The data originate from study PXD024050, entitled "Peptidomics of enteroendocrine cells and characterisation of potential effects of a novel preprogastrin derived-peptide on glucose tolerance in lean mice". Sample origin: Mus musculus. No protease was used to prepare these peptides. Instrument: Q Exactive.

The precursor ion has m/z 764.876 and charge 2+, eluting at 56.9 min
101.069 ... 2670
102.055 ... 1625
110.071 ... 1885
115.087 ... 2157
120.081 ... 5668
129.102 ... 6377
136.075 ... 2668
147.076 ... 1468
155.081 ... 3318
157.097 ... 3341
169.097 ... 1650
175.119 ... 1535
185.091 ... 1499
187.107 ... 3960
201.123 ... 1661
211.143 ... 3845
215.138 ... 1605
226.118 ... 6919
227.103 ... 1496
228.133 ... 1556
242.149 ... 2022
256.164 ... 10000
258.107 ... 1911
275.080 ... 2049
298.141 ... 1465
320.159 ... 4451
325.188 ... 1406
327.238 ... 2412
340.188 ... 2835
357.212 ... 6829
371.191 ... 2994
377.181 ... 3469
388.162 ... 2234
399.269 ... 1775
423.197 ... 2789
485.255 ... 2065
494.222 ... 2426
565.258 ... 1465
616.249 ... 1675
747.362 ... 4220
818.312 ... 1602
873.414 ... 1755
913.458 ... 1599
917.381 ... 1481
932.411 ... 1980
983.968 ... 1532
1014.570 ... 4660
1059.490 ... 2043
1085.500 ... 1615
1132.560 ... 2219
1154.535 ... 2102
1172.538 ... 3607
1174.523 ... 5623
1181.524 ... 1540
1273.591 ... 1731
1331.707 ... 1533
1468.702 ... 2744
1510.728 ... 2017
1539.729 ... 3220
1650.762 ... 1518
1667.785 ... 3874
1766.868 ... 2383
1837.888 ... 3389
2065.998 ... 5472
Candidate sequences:
1. VGVVDGEKEGDSPQL, 99%
Mods: none; Molecular formula: C64H105N17O26; Monoisotopic mass: 1527.7417 Da; Matched intensity: 32%; Cleavages seen: 7 of 14; Protein match: Villin-1 (Vil1, Q62468); Precursor neutral mass: 1527.737 Da; Order not shown by the fragments: V1-G2, G6-E9, G10-D11, P13-L15
Peak labels:
256.16: b3
357.21: y3
129.10: a2
1174.52: y11
1172.54: b12
157.10: b2
371.19: int GVVD
340.19: y3-NH3
101.07: imm. Q
1154.54: b12-H2O
1059.49: y10
242.15: y2-H2O
1273.59: y12
102.06: imm. E
1085.50: b11
913.46: b9